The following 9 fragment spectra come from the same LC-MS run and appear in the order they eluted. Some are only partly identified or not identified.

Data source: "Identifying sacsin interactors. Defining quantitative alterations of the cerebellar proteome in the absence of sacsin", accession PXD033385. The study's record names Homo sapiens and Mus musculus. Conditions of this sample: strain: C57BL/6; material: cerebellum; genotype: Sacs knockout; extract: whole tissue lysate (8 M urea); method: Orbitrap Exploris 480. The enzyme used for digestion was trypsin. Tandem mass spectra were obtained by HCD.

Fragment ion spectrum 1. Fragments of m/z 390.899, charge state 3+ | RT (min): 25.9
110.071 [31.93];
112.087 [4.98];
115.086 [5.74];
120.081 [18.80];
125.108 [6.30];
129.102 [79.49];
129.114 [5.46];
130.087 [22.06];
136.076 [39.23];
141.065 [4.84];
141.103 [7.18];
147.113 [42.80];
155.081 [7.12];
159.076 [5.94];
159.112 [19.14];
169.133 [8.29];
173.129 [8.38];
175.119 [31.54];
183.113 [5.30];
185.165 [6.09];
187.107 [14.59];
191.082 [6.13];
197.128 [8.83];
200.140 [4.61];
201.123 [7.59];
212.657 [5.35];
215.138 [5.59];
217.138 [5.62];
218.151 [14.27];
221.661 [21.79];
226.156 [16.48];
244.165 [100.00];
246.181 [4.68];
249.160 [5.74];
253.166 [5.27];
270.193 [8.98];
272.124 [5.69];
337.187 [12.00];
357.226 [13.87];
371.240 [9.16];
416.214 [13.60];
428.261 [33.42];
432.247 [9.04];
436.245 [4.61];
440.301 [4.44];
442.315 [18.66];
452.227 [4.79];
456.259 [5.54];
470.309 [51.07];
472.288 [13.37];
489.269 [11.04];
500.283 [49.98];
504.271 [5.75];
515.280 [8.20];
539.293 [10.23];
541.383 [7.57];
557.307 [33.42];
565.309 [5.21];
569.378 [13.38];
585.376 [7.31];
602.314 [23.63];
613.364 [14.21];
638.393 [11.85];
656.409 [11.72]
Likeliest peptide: LRSIVSVGDPK
Posterior probability: 99%
Bond coverage: 8 of 10; Precursor neutral mass: 1169.675 Da
Fragment matches: 112.09 Imm-R-NH3, 129.10 y1-H2O, 129.11 Imm-R, 130.09 y1-NH3, 147.11 y1, 226.16 y2-H2O, 244.17 y2, 253.17 b2-NH3, 270.19 b2, 272.12 internal-VGD, 357.23 b3, 416.21 y4, 442.32 a4, 470.31 b4, 515.28 y5, 541.38 a5, 569.38 b5, 602.31 y6, 638.39 b6-H2O, 656.41 b6

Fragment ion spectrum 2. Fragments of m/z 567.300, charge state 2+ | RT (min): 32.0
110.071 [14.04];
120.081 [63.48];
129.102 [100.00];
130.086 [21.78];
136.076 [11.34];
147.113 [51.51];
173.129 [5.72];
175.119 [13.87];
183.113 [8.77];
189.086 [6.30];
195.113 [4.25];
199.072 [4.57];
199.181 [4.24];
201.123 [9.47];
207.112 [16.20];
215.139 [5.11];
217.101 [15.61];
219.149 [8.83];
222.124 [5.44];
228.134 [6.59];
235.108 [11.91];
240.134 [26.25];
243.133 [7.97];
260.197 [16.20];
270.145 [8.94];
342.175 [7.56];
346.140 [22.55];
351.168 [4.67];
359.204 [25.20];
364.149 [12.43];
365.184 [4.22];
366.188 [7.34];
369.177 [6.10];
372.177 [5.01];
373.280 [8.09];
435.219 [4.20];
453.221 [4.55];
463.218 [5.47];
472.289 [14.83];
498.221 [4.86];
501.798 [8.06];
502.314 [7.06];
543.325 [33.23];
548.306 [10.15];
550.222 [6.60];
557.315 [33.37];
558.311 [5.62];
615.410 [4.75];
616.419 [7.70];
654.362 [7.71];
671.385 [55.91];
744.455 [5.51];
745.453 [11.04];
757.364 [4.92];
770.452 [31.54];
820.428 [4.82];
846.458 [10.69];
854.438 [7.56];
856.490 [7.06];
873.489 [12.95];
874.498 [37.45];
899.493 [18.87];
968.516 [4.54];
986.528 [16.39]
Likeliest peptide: FSEVQALPSR
Posterior probability: 99%
Bond coverage: 8 of 9; Precursor neutral mass: 1132.585 Da
Fragment matches: 120.08 Imm-F, 175.12 y1, 207.11 a2, 228.13 internal-VQ, 235.11 b2, 342.18 y3-NH3, 346.14 b3-H2O, 359.20 y3, 364.15 b3, 463.22 b4, 472.29 y4, 543.33 y5, 654.36 y6-NH3, 671.39 y6, 770.45 y7, 854.44 b8-H2O, 899.49 y8, 968.52 y9-H2O, 986.53 y9
Apparently also in the isolation window: EKEELELLK/2 at m/z 565.82, with 147.11 y1, 260.20 y2, 373.28 y3, 615.41 y5, 744.46 y6, 873.49 y7

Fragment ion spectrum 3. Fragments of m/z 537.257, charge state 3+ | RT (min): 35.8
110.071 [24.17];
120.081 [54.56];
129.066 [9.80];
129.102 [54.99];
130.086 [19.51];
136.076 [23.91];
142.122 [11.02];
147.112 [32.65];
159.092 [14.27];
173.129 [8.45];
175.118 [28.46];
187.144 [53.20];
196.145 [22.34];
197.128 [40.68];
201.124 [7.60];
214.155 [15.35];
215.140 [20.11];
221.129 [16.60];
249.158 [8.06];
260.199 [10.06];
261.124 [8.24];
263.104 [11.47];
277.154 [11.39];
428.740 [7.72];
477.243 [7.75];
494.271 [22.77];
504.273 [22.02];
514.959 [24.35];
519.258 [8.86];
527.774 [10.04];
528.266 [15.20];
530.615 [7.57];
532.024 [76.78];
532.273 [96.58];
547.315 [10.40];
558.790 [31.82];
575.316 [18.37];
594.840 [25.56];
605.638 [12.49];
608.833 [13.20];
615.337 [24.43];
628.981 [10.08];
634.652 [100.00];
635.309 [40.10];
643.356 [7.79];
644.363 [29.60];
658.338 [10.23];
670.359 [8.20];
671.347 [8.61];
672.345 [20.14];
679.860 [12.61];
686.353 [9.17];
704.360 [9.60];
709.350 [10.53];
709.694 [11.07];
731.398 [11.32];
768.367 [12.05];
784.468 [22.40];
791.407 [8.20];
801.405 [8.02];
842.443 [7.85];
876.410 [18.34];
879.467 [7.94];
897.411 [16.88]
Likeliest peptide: KMDLM[Oxidation]VGDEASELR
Posterior probability: 65%
Lower-ranked matches: KM[Oxidation]DLMVGDEASELR 25%
From protein: Isoform 2 of Actin-related protein 2 (ACTR2, P61160-2); Location: 57-70; Precursor neutral mass: 1608.749 Da
Fragment matches for the leading candidate: 175.12 y1, 504.27 y4, 575.32 y5, 670.36 b6-CH4SO, 686.35 y6-H2O, 704.36 y6, 876.41 y8

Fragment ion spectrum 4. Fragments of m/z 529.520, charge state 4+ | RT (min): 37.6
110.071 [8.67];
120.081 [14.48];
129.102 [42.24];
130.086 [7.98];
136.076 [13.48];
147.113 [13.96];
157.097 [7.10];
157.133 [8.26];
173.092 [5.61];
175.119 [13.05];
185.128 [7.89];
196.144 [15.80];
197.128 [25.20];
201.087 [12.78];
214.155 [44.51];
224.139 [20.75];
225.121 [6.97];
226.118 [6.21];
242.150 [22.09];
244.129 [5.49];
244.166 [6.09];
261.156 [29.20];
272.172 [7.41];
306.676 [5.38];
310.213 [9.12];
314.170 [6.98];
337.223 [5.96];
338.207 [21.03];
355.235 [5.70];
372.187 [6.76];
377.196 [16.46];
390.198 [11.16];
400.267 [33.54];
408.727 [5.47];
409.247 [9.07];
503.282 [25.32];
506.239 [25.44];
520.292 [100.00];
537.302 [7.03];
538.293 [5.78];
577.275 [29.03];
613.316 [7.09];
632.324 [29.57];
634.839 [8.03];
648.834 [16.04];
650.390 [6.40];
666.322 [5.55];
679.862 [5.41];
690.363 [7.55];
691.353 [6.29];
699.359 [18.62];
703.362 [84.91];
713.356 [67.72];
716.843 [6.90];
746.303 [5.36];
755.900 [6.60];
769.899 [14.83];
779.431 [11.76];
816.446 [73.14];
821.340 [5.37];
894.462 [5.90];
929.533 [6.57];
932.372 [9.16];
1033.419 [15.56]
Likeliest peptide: THFRTPRPMTAELAEAMR
Posterior probability: 90%
Bond coverage: 7 of 17; From protein: Contactin-associated protein 1 (Cntnap1, O54991); Location: 1224-1241; Precursor neutral mass: 2114.051 Da
Fragment matches: 110.07 Imm-H, 120.08 Imm-F, 175.12 y1, 314.17 internal-AEL, 377.20 y3, 506.24 y4, 577.28 y5, 613.32 b10++, 648.83 b11++, 690.36 y6, 713.36 b12++, 769.90 b13++
Apparently also in the isolation window: QLIAELENK/2 at m/z 529.30, with 147.11 y1, 242.15 b2, 261.16 y2, 355.24 b3, 390.20 y3, 503.28 y4, 632.32 y5, 703.36 y6, 816.45 y7, 929.53 y8

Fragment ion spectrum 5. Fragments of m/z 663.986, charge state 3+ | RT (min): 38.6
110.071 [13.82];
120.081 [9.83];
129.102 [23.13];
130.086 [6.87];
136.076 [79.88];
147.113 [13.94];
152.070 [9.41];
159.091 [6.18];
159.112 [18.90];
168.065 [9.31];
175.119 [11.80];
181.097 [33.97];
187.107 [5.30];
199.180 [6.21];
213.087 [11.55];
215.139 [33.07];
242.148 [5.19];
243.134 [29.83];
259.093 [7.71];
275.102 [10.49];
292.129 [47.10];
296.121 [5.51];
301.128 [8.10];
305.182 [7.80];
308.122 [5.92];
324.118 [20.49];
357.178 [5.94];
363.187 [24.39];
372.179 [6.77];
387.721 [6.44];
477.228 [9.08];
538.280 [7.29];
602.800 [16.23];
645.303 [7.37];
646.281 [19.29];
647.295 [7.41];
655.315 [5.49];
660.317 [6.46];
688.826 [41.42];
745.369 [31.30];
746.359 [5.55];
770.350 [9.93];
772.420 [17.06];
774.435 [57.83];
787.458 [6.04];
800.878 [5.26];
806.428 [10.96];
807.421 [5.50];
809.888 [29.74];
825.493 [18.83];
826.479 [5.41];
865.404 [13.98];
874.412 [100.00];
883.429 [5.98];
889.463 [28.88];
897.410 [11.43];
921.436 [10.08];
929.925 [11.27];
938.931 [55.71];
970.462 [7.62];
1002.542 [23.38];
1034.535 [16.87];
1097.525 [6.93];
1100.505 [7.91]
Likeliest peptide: IEEELGDEARFAGHNFR
Posterior probability: 99%
Bond coverage: 10 of 16; Precursor neutral mass: 1988.936 Da
Fragment matches: 110.07 Imm-H, 120.08 Imm-F, 175.12 y1, 215.14 a2, 243.13 b2, 372.18 b3, 538.28 y9++, 602.80 y10++, 645.30 b11++, 660.32 y11++, 688.83 y12++, 745.37 y13++, 800.88 y14-H2O++, 809.89 y14++, 865.40 y15-H2O++, 874.41 y15++, 929.93 y16-H2O++, 938.93 y16++

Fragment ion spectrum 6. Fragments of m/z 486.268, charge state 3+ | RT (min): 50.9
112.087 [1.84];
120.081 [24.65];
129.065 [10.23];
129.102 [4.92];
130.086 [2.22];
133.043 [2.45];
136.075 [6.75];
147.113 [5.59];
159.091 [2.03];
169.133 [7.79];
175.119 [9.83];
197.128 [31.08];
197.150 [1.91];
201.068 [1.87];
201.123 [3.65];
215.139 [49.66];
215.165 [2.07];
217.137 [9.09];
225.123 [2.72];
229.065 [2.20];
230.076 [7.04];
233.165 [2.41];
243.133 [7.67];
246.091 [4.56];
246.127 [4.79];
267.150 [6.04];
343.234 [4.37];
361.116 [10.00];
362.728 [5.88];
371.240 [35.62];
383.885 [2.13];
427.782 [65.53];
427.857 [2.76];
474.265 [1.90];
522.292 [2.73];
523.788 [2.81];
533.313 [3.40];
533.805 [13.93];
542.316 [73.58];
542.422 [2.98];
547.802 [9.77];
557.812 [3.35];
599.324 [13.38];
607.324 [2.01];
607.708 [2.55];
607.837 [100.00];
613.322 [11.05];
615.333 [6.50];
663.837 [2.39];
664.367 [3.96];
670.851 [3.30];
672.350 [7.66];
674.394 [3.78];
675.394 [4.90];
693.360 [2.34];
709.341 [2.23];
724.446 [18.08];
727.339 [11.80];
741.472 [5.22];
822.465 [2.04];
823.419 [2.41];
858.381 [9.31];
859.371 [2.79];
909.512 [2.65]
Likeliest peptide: EIMNDIPIRLSR
Posterior probability: 99%
Bond coverage: 5 of 11; Precursor neutral mass: 1455.782 Da
Fragment matches: 112.09 Imm-R-NH3, 175.12 y1, 201.12 internal-LS, 215.14 a2, 225.12 b2-H2O, 230.08 internal-ND, 243.13 b2, 246.09 internal-MN, 361.12 internal-MND, 362.73 y6-NH3++, 371.24 y6++, 427.78 y7++, 533.31 y9-H2O++, 533.81 y9-NH3++, 542.32 y9++, 599.32 y10-NH3++, 607.84 y10++, 724.45 y6-NH3, 741.47 y6

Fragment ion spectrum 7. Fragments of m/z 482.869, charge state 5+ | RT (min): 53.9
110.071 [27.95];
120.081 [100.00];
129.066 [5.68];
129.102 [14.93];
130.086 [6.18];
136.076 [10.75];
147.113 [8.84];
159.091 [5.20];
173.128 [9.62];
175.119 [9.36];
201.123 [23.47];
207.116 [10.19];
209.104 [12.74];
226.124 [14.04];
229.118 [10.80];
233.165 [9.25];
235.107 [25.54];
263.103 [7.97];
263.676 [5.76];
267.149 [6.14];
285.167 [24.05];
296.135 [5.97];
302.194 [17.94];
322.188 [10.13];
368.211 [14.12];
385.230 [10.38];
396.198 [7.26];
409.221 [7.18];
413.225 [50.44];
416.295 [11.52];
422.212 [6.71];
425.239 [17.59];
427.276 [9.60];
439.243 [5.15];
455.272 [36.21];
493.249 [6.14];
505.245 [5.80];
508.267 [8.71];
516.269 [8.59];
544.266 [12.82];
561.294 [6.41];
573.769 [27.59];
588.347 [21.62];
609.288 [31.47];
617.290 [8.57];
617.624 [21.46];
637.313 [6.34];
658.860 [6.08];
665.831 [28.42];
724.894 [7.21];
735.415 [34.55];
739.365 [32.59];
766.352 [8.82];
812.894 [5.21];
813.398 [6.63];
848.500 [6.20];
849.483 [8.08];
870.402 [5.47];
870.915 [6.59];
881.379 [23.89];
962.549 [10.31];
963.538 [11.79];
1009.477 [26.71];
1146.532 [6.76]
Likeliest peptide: VRAGAVGTHLPTSSLDIFGDLRK
Posterior probability: 90%
Bond coverage: 9 of 22; From protein: Signal peptidase complex catalytic subunit SEC11C (Sec11c, Q9D8V7); Location: 2-24; Precursor neutral mass: 2409.309 Da
Fragment matches: 110.07 Imm-H, 120.08 b2-NH3++, 129.10 y1-H2O, 130.09 y1-NH3, 147.11 y1, 296.14 internal-GTH, 368.21 y6++, 409.22 internal-GTHL, 416.30 y3, 425.24 b9++, 427.28 a5, 455.27 b5, 588.35 y5, 658.86 b14-H2O++, 724.89 y13++, 735.42 y6, 848.50 y7, 962.55 b10, 963.54 y8
Apparently also in the isolation window: RQQMQDFFLAHKDEEWFR/5 at m/z 483.03, with 175.12 y1, 285.17 b2, 322.19 y2, 413.23 b3, 508.27 y3, 544.27 b4, 637.31 y4, 766.35 y5, 881.38 y6, 1009.48 y7, 1146.53 y8

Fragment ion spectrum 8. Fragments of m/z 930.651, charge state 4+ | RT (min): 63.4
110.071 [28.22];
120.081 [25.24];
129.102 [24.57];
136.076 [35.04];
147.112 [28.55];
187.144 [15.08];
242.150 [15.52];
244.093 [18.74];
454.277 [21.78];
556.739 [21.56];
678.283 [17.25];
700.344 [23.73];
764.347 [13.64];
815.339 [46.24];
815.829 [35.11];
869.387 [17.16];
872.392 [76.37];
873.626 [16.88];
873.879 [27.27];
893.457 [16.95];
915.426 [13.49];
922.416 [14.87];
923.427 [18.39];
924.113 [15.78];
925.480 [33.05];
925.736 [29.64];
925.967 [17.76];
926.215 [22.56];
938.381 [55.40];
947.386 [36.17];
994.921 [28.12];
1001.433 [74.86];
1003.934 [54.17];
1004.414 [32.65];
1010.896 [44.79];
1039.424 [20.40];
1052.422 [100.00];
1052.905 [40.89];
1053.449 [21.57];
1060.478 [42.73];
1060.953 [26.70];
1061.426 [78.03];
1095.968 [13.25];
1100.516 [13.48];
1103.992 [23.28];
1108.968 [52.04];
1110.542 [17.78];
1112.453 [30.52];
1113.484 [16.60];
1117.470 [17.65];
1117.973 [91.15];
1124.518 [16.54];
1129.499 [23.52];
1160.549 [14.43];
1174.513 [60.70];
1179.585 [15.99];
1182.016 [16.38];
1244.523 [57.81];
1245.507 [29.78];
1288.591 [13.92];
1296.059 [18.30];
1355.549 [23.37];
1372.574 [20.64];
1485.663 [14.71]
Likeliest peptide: [Acetyl]-ADPRQEFDTMEDHAGDYTLLQDQEGDMDHGLK
Posterior probability: 90%
Bond coverage: 11 of 31; From protein: Microtubule-associated protein tau (Mapt, P10637); Location: 2-33; Precursor neutral mass: 3718.575 Da
Fragment matches: 110.07 Imm-H, 120.08 Imm-F, 129.10 y1-H2O, 136.08 Imm-Y, 147.11 y1, 242.15 internal-LQ, 244.09 internal-QD, 454.28 y4, 556.74 y10-NH3++, 678.28 y12-NH3++, 700.34 y6, 869.39 b7-NH3, 872.39 y8, 923.43 y16-NH3++, 1001.43 b8, 1010.90 b17++, 1052.42 b18-H2O++, 1052.91 b18-NH3++, 1061.43 b18++, 1108.97 b19-H2O++, 1113.48 y20-NH3++, 1117.97 b19++, 1129.50 y10, 1174.51 b20++, 1244.52 y11, 1296.06 b22++, 1355.55 y12-NH3, 1372.57 y12, 1485.66 y13

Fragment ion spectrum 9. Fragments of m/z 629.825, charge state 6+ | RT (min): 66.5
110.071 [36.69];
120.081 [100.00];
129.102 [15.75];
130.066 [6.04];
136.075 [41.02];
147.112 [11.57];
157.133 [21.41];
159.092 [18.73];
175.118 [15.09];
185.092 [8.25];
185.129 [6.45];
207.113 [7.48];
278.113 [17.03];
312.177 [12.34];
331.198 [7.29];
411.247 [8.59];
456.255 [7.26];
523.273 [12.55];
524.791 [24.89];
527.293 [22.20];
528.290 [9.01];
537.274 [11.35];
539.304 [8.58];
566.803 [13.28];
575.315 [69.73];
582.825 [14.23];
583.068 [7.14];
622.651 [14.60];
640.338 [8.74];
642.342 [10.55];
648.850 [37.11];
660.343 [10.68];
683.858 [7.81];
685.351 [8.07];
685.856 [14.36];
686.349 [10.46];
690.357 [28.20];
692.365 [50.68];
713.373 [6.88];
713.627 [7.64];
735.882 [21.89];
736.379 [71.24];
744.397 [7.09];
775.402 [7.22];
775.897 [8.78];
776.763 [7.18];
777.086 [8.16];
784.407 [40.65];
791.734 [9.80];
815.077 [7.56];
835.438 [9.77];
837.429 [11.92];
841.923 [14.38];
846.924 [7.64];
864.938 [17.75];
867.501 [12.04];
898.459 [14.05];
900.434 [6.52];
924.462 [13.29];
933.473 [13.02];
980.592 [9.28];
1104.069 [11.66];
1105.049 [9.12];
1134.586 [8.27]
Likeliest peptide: IRADAYFSPIHSQLEHLLDPSSFTGRAPQQVHR
Posterior probability: 99%
Bond coverage: 20 of 32; From protein: Adenylosuccinate lyase (Adsl, P54822); Location: 427-459; Precursor neutral mass: 3772.906 Da
Fragment matches: 110.07 Imm-H, 120.08 Imm-F, 136.08 Imm-Y, 175.12 y1, 185.09 internal-SP, 312.18 y2, 411.25 y3, 456.26 b4, 523.27 y14+++, 524.79 y9++, 527.29 b5, 539.30 y4, 566.80 y10-NH3++, 575.32 y10++, 622.65 b16+++, 640.34 y11-NH3++, 648.85 y11++, 660.34 b17+++, 683.86 y12-NH3++, 690.36 b6, 692.37 y12++, 735.88 y13++, 736.38 b19+++, 775.40 y14-H2O++, 775.90 y14-NH3++, 784.41 y14++, 837.43 b7, 841.92 y15++, 864.94 b15++, 898.46 y16++, 924.46 b8, 933.47 b16++, 1104.07 b19++, 1134.59 b10